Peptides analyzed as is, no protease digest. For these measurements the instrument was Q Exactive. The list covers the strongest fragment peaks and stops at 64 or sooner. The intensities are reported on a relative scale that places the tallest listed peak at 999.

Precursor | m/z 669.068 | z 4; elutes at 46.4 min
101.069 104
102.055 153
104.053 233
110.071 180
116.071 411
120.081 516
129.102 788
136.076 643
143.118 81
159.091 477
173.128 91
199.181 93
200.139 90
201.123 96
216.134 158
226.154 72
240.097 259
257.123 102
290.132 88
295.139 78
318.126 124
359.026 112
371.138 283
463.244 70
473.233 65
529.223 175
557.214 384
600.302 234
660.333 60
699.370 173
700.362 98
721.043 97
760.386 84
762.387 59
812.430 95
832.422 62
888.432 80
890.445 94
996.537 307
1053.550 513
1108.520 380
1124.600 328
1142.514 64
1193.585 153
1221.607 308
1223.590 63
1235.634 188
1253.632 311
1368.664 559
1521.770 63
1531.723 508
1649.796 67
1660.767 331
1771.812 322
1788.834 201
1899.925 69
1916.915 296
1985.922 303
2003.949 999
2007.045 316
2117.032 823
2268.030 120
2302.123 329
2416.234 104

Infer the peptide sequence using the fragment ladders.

Precursor m/z 669.068 at 4+ works out to 2672.243 Da neutral mass.

y ladder from the C-terminus, baseline water + proton = 19.018:
y(n) 463.244: +444.226 = a gap of unknown composition
y(n) 600.302: +137.058 = H
y(n) 699.370: +99.068 = V
y(n) 996.537: +297.167 = a gap of unknown composition
y(n) 1053.550: +57.013 = G
y(n) 1124.600: +71.050 = A
y(n) 1253.632: +129.032 = E
y(n) 1368.664: +115.032 = D
y(n) 1531.723: +163.059 = Y
y(n) 1660.767: +129.044 = E
y(n) 1788.834: +128.067 = Q
y(n) 1916.915: +128.081 = K
y(n) 2003.949: +87.034 = S
y(n) 2117.032: +113.083 = L/I
From the final y ion to the full peptide (MH+): 556.22 = a gap of unknown composition

b series, N-terminal end first, starting from the mass of a proton (1.007):
b(n) 240.097: +239.090 = a gap of unknown composition
b(n) 371.138: +131.041 = M
b(n) 557.214: +186.076 = W
b(n) 1142.514: +585.300 = a gap of unknown composition

That gives <239.090>MWLSKQEYDEAG<297.167>VH<444.226>; these steps do not settle the rest. Mass does not tell L from I, so L stands for either.

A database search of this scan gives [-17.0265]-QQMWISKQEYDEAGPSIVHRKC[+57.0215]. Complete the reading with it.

Gap 239.090 -> [-17.0265]-QQ (239.091)
Gap 297.167 -> PSI (297.169)
Gap 444.226 -> RKC[+57.0215] (444.227)
The peptide's calculated mass is 2672.248 Da.

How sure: almost certain, 99%
Peak assignments: 101.069 = immonium Q | 102.055 = immonium E | 104.053 = immonium M | 110.071 = immonium H | 136.076 = immonium Y | 159.091 = immonium W | 173.128 = int. IS-CO | 201.123 = int. IS | 216.134 = int. SK | 240.097 = b2 | 290.132 = int. MW-CO | 318.126 = int. MW | 371.138 = b3 | 463.244 = y3 | 473.233 = int. SKQE | 529.223 = a4 | 557.214 = b4 | 600.302 = y4 | 699.370 = y5 | 996.537 = y8 | 1053.550 = y9 | 1124.600 = y10 | 1142.514 = b9 | 1235.634 = y11-H2O | 1253.632 = y11 | 1368.664 = y12 | 1531.723 = y13 | 1660.767 = y14 | 1771.812 = y15-NH3 | 1788.834 = y15 | 1916.915 = y16 | 1985.922 = y17-H2O | 2003.949 = y17 | 2117.032 = y18